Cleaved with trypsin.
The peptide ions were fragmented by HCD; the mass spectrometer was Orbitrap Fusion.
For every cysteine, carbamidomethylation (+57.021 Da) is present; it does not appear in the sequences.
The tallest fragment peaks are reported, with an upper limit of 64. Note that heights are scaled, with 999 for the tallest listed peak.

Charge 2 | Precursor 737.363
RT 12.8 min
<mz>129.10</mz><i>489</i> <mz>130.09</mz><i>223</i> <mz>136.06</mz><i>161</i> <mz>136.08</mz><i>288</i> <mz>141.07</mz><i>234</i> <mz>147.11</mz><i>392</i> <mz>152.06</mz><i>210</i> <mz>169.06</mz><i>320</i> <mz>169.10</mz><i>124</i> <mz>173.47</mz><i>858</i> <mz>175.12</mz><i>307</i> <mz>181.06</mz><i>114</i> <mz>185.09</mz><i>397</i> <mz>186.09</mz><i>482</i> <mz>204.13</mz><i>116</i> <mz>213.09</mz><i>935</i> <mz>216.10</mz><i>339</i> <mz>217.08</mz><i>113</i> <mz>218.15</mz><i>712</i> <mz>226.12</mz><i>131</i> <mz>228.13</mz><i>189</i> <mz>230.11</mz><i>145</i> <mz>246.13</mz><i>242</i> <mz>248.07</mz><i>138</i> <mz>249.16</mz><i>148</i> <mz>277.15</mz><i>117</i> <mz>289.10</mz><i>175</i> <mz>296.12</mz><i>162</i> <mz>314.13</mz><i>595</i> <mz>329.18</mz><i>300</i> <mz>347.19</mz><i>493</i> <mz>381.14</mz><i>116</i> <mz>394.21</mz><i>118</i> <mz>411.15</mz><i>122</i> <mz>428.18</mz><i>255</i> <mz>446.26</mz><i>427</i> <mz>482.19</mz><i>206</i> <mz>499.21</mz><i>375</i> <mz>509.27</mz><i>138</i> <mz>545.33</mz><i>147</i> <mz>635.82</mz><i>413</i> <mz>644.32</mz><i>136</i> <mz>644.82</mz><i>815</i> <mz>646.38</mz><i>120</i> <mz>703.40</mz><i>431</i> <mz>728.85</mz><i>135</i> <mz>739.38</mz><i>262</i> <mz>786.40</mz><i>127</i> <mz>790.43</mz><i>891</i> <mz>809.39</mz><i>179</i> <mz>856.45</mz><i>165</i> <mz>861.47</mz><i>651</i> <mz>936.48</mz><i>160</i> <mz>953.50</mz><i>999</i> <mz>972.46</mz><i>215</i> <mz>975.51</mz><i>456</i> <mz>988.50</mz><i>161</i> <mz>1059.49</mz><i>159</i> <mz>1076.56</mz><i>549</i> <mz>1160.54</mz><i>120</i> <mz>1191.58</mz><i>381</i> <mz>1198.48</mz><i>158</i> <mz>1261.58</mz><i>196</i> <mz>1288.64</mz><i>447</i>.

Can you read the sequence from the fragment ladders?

The precursor ion at m/z 737.363 carries charge 2+, so its neutral mass is 1472.711 Da.

y series, read from the C-terminus, beginning at water plus a proton (19.018):
y1 147.11: +128.09 = K
y2 218.15: +71.04 = A
y3 347.19: +129.04 = E
y4 446.26: +99.07 = V
y5 545.33: +99.07 = V
y6 646.38: +101.05 = T
y7 703.40: +57.02 = G
y8 790.43: +87.03 = S
y9 861.47: +71.04 = A
y10 975.51: +114.04 = N
y11 1076.56: +101.05 = T
y12 1191.58: +115.02 = D
y13 1288.64: +97.06 = P
From the final y ion to the full peptide (MH+): 185.08 = tentatively A + N, or G + Q, order unknown

We read the b series from the N-terminus, starting from a proton (1.007):
b2 186.09: +185.08 = tentatively A + N, or G + Q, order unknown
b ion 499.21: +313.12 = unidentified residues

Combined: <185.08>PDTNASGTVVEAK. These steps give only the mass of each gap.

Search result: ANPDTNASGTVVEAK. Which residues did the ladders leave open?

- AN: calculated 185.080, observed 185.08
The whole peptide comes to 1472.711 Da, against 1472.711 measured.

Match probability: 0.99
Peak assignments:
  213.09 internal-PD
  790.43 y8
  644.82 y13(2+)
  218.15 y2
  861.47 y9
  314.13 internal-PDT
  1076.56 y11
  347.19 y3
  129.10 y1-H2O
  186.09 b2
  975.51 y10
  1288.64 y13
  703.40 y7
  446.26 y4
  635.82 y13-H2O(2+)
  185.09 internal-PD-CO
  147.11 y1
  1191.58 y12
  499.21 b5
  216.10 internal-TN
  169.06 b2-NH3
  329.18 y3-H2O
  428.18 internal-NPDT
  130.09 y1-NH3
  482.19 b5-NH3
  296.12 internal-PDT-H2O
  545.33 y5
  728.85 p-NH3(2+)
  646.38 y6
  381.14 b4-NH3
  217.08 internal-DT